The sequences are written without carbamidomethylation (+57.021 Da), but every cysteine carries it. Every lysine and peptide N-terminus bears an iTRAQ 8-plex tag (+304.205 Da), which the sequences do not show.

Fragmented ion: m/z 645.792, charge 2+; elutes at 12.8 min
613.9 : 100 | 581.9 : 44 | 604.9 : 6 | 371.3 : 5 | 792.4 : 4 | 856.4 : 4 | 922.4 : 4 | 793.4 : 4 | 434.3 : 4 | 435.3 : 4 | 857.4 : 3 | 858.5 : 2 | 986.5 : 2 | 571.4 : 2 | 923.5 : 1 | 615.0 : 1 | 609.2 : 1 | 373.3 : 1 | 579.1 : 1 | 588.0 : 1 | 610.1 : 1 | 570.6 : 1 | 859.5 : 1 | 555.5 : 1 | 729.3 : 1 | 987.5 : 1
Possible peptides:
- ECM[+15.9949]DM[+15.9949]LR | 0.90
PTMs: oxidation on M3 and oxidation on M5
Elemental formula: C43[13C]7H87N14[15N]O18S3
Calculated mass: 1289.5721 Da
Share of listed intensity explained: 6%
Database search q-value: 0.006
Protein match: Glutaminase kidney isoform, mitochondrial (Gls, P13264)
Fragment annotation:
* 434.3 = b1
* 856.4 = b4
* 986.5 = b5-NH3
* 987.5 = b5-NH3 iso1

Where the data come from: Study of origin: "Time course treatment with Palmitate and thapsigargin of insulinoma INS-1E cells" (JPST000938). Sample origin: Rattus rattus. Sample details: material: INS-1E insulinoma cells; strain: INS-1E. Peptides were produced with trypsin as the protease. Acquired on LTQ Orbitrap Velos with CID. Fragment tolerance: 0.5 m/z.